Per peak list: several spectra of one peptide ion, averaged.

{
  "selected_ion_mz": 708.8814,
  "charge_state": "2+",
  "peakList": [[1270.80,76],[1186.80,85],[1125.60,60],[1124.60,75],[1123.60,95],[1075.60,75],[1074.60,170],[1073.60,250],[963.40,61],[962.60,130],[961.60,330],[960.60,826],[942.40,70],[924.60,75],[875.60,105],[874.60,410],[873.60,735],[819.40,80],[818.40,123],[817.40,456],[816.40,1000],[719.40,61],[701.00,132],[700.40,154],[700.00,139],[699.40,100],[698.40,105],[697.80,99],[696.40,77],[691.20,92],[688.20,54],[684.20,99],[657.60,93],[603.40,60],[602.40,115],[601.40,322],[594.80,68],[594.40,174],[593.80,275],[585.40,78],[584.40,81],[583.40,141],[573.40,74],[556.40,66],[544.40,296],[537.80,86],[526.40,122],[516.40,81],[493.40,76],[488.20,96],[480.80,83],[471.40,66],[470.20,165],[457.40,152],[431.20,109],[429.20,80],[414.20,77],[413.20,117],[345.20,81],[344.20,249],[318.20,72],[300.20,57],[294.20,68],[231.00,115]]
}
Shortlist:
1. MVIISGPPEAQFK (confidence 99%)
Modified residues: none
Elemental formula: C65H105N15O18S
Calculated monoisotopic mass: 1415.7483 Da
Protein match: Insulin-like growth factor 2 mRNA-binding protein 3 (igf2bp3, Q9PW80)
Protein positions: 456-468
Residues whose order the peaks leave open: M1-V2, P8-E9, A10-Q11
Fragment annotation: {"b2": 231.00, "y2": 294.20, "b3": 344.20, "a4": 429.20, "b4": 457.40, "y9++": 480.80, "y4": 493.40, "a5": 516.40, "b5-H2O": 526.40, "b5": 544.40, "a6": 573.40, "b6-H2O": 583.40, "y11++": 593.80, "b6": 601.40, "b6 isotope": 602.40, "b7": 698.40, "precursor-H2O++": 700.00, "y6": 719.40, "y7": 816.40, "y7 isotope": 817.40, "y8": 873.60, "y8 isotope": 874.60, "b9": 924.60, "y9-H2O": 942.40, "y9": 960.60, "y9 isotope": 961.60, "y10": 1073.60, "y10 isotope": 1074.60, "b11": 1123.60, "b11 isotope": 1124.60, "y11": 1186.80, "b12": 1270.80}

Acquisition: The origin of the sample is Danio rerio. Peptide fragmentation: CID. Fragments were measured at unit resolution, so match them within 0.5 m/z.